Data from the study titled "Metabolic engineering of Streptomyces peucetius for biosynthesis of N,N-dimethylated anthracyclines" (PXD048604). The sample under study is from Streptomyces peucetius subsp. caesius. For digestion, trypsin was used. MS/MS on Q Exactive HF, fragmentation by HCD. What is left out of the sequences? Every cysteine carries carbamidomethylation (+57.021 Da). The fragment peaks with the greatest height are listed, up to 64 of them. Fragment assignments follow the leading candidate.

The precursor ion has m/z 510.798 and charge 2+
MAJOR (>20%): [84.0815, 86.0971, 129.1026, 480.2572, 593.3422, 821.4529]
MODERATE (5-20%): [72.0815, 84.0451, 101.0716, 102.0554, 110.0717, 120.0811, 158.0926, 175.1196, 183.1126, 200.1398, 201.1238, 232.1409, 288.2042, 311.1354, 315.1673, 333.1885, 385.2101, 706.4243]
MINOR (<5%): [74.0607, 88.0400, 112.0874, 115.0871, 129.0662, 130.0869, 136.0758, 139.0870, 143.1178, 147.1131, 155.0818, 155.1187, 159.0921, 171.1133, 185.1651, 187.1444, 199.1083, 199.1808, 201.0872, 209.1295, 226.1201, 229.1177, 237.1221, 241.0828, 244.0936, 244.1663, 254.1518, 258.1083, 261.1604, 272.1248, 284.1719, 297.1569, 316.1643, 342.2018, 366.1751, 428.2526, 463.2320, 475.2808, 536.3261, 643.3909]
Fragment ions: 175.1196: y1 +R, 232.1409: y2 +G, 333.1885: y3 +T, 480.2572: y4 +F, 593.3422: y5 +I, 706.4243: y6 +L, 821.4529: y7 +D, 475.2808: y8(2+) +K, 200.1398: b2 +AK, 315.1673: b3 +D, 428.2526: b4 +L, 158.0926: y1-NH3, 316.1643: y3-NH3, 463.2320: y4-NH3, 183.1126: b2-NH3, 297.1569: b3-H2O, 201.1238: int DL-CO, 229.1177: int DL, 261.1604: int IF, 342.2018: int DLI, 74.0607: immonium T, 84.0815: immonium K-NH3, 86.0971: immonium L/I, 88.0400: immonium D, 112.0874: immonium R-NH3, 120.0811: immonium F
Proposed peptide: AKDLIFTGR 99%
Mods: none; Elemental formula: C46H77N13O13; Backbone bonds with an ion: 8 of 8; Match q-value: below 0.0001; Organism: Streptomyces peucetius